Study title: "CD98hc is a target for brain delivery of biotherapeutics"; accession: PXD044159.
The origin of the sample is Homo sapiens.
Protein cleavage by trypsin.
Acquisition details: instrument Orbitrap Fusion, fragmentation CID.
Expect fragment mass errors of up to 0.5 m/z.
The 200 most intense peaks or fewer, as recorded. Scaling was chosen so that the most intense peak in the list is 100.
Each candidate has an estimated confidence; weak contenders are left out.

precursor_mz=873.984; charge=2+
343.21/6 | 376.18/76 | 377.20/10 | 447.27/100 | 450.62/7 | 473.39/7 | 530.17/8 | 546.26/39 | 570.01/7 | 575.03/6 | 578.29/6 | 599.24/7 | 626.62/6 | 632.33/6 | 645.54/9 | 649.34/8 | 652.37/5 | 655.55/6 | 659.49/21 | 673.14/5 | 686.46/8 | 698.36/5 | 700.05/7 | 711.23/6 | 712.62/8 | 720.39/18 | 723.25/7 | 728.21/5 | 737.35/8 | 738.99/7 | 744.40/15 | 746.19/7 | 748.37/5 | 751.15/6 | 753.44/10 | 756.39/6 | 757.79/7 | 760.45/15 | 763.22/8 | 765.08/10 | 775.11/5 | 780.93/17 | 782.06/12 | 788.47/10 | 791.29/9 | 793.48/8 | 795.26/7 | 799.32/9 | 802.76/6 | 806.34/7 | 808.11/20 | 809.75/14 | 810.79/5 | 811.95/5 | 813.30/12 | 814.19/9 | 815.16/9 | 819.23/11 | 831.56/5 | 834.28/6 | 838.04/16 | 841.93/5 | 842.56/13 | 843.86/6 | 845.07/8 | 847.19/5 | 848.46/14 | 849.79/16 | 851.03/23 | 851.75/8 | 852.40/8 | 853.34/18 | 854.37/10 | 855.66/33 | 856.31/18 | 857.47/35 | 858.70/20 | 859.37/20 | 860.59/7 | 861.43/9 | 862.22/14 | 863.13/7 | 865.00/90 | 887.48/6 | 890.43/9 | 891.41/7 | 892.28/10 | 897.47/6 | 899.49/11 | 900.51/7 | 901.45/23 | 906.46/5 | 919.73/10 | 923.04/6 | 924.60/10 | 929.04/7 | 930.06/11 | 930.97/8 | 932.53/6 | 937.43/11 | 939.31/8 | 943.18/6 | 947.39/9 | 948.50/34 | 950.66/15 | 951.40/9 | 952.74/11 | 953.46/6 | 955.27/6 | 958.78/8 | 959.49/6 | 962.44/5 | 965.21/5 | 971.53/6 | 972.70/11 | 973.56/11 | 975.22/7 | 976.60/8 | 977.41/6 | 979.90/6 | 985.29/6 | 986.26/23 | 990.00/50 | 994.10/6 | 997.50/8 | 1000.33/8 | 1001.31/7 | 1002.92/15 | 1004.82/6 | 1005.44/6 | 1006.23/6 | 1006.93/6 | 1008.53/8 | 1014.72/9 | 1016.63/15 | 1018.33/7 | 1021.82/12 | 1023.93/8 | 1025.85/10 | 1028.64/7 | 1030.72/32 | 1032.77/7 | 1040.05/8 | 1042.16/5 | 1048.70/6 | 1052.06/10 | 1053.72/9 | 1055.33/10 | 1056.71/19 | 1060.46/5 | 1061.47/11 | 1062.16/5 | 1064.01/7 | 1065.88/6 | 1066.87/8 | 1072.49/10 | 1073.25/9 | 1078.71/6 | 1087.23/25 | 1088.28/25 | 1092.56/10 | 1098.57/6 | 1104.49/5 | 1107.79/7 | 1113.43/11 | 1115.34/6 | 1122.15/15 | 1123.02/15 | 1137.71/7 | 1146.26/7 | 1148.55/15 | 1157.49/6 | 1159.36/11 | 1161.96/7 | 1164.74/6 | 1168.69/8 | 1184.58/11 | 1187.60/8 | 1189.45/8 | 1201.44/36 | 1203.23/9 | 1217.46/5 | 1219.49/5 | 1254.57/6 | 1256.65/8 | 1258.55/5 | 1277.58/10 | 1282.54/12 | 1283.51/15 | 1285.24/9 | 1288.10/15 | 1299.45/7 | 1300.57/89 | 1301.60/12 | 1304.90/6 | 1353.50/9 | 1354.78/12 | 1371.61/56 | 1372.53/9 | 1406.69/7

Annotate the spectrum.
* 376.18 = y1
* 447.27 = y2
* 546.26 = y3
* 659.49 = y4
* 788.47 = y5
* 948.50 = y6
* 1061.47 = y7
* 1148.55 = y8
* 1277.58 = y9
* 1406.69 = y10
* 760.45 = y11++
* 599.24 = b5
* 799.32 = b7
* 1201.44 = b10
* 1300.57 = b11
* 1371.61 = b12
* 1282.54 = b11-H2O
* 1283.51 = b11-NH3
* 865.00 = precursor-H2O++
* 377.20 = y1 iso1
* 1301.60 = b11 iso1
* 1372.53 = b12 iso1

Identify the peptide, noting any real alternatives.
NILEESLC[Carbamidomethyl]ELVAK[TMT6plex]
Posterior probability: 99%

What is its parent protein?
DNA-dependent protein kinase catalytic subunit (PRKDC, P78527), residues 2335 to 2347.

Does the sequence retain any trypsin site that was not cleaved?
Zero.